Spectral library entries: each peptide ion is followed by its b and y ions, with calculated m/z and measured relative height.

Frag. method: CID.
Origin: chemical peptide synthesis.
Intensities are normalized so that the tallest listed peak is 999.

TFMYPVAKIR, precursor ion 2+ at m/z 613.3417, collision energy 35
249.123 200 b2
288.203 20 y2
342.232 130 y6^2
380.164 200 b3
416.298 30 y3
423.763 100 y7^2
487.335 50 y4
489.284 240 y8^2
543.227 50 b4
562.818 90 y9^2
586.404 70 y5
683.456 999 y6
846.520 310 y7
977.560 270 y8
1051.564 20 b9

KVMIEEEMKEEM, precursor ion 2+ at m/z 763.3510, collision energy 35
228.171 20 b2
279.101 30 y2
359.211 40 b3
408.144 30 y3
463.186 10 y7^2
472.295 120 b4
527.707 10 y8^2
536.238 140 y4
559.783 80 b9^2
584.249 30 y9^2
601.338 140 b5
624.304 300 b10^2
649.769 20 y10^2
667.279 190 y5
688.825 999 b11^2
699.303 190 y11^2
796.322 100 y6
859.423 210 b7
925.364 150 y7
990.463 320 b8
1054.407 230 y8
1118.558 270 b9
1167.491 130 y9
1247.601 120 b10
1298.531 280 y10
1376.644 20 b11
1397.600 120 y11

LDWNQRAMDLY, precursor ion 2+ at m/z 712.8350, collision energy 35
229.118 40 b2
295.165 110 y2
410.192 30 y3
415.198 20 b3
442.722 20 b7^2
508.243 60 b8^2
529.241 30 b4
541.233 40 y4
565.756 679 b9^2
598.779 240 y9^2
612.270 60 y5
622.298 999 b10^2
656.293 30 y10^2
657.299 40 b5
768.371 60 y6
813.400 90 b6
884.437 100 b7
896.429 50 y7
1010.472 40 y8
1015.478 270 b8
1130.505 240 b9
1196.552 30 y9
1243.589 60 b10

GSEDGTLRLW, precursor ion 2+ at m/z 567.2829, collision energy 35
205.097 410 y1
274.103 33 b3
318.181 573 y2
389.130 164 b4
408.696 33 b8^2
446.152 33 b5
465.238 115 b9^2
474.282 573 y3
495.256 213 y8^2
538.772 49 y9^2
547.199 115 b6
587.366 508 y4
660.284 98 b7
688.414 197 y5
745.436 393 y6
816.385 852 b8
860.462 344 y7
929.469 999 b9
989.505 33 y8

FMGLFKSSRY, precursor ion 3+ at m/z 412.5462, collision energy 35
279.116 60 b2
394.208 30 y6^2
450.751 10 y7^2
479.261 999 y8^2
512.246 40 y4
544.781 270 y9^2

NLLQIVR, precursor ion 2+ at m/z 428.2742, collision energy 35
175.119 70 y1
228.134 350 b2
274.187 80 y2
314.711 40 y5^2
341.218 260 b3
371.253 50 y6^2
387.271 120 y3
469.277 50 b4
515.330 629 y4
582.361 40 b5
628.414 999 y5
681.429 60 b6

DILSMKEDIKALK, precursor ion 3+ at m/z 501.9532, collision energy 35
229.118 100 b2
230.168 20 y4^2
260.197 10 y2
286.710 210 y5^2
331.234 30 y3
342.202 20 b3
344.224 20 y6^2
408.745 10 y7^2
429.234 20 b4
459.329 30 y4
466.723 20 b8^2
472.792 30 y8^2
538.313 50 y9^2
572.413 30 y5
581.829 170 y10^2
622.831 10 b11^2
638.371 999 y11^2
679.373 10 b12^2
687.440 20 y6
688.370 40 b6
817.412 20 b7
932.439 110 b8

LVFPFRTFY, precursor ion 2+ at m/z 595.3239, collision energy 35
182.081 40 y1
213.160 150 b2
329.150 20 y2
360.228 130 b3
415.713 60 y6^2
430.197 10 y3
431.253 10 b7^2
457.281 20 b4
489.248 999 y7^2
504.787 310 b8^2
538.782 50 y8^2
586.298 380 y4
604.349 10 b5
733.367 40 y5
760.450 20 b6
830.420 559 y6
861.498 30 b7
977.488 390 y7
1008.567 120 b8